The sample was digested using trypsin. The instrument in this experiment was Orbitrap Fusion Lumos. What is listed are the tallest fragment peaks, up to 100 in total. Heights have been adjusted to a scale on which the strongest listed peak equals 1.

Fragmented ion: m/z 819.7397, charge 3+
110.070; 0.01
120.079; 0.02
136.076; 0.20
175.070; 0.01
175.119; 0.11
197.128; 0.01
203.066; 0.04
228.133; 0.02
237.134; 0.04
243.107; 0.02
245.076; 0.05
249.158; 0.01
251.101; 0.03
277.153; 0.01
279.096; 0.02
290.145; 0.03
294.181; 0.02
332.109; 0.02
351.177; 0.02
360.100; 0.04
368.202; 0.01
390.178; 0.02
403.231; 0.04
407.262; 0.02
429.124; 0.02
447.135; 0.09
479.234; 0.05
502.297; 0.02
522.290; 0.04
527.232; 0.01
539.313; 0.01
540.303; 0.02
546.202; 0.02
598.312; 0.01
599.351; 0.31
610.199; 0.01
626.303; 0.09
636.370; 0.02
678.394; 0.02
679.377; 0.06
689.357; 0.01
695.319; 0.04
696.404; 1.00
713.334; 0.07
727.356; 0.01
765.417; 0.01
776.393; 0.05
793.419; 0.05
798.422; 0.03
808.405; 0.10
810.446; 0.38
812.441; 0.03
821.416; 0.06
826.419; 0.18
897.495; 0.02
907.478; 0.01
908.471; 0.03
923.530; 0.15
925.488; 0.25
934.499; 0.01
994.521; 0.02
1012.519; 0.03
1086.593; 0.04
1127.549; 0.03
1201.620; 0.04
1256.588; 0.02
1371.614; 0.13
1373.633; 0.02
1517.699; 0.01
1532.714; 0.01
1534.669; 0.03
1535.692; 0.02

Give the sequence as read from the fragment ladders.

Precursor m/z 819.7397 at 3+ works out to 2456.197 Da neutral mass.

y series read C-terminus first; origin at water plus a proton (19.018):
y1 175.119: +156.101 = R
y2 290.145: +115.026 = D
y3 403.231: +113.086 = L/I
y4 502.297: +99.066 = V
y5 599.351: +97.054 = P
y6 696.404: +97.053 = P
y7 810.446: +114.042 = N
y8 923.530: +113.084 = L/I
y9 1086.593: +163.063 = Y
y10 1201.620: +115.027 = D
y 1532.714: +331.094 = an unassigned stretch
End of the y ladder to MH+: 924.49 = an unassigned stretch

b ladder (N-terminus first), start = proton (1.007):
b2 237.134: +236.127 = perhaps H + V (order unknown)
b3 351.177: +114.043 = N
b4 479.234: +128.057 = Q
b5 626.303: +147.069 = F
b6 713.334: +87.031 = S
b7 826.419: +113.085 = L/I
b8 925.488: +99.069 = V
b9 1012.519: +87.031 = S
b10 1127.549: +115.030 = D
b11 1256.588: +129.039 = E
b12 1371.614: +115.026 = D
b13 1534.669: +163.055 = Y

Reading, N- to C-terminus: (236.127 Da)NQFSLVSDEDYLNPPVLDR (unresolved stretches are given as masses). Any L could be I.

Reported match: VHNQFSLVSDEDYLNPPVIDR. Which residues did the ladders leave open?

- VH: calculated 236.127, observed 236.127
Calculated mass 2456.197 Da; observed 2456.197 Da.

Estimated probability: 0.99
Fragment annotation:
immonium H	110.070
immonium F	120.079
immonium Y	136.076
internal-SD-28	175.070
y1	175.119
internal-PV	197.128
internal-SD	203.066
internal-LN	228.133
b2	237.134
internal-NQ	243.107
internal-DE	245.076
internal-YL-28	249.158
internal-DY-28	251.101
internal-YL	277.153
internal-DY	279.096
y2	290.145
internal-PPV	294.181
internal-SDE	332.109
b3	351.177
internal-DED	360.100
internal-NQF	390.178
y3	403.231
internal-PPVI	407.262
internal-SDED	447.135
b4	479.234
y4	502.297
internal-PPVID	522.290
internal-HNQF	527.232
a5	598.312
y5	599.351
b5	626.303
y6-18	678.394
y6-17	679.377
b6-18	695.319
y6	696.404
b6	713.334
y7-17	793.419
a7	798.422
b7-18	808.405
y7	810.446
b7	826.419
a8	897.495
b8-18	907.478
y8	923.530
b8	925.488
b9	1012.519
y9	1086.593
b10	1127.549
y10	1201.620
b11	1256.588
b12	1371.614
y13	1532.714
b13	1534.669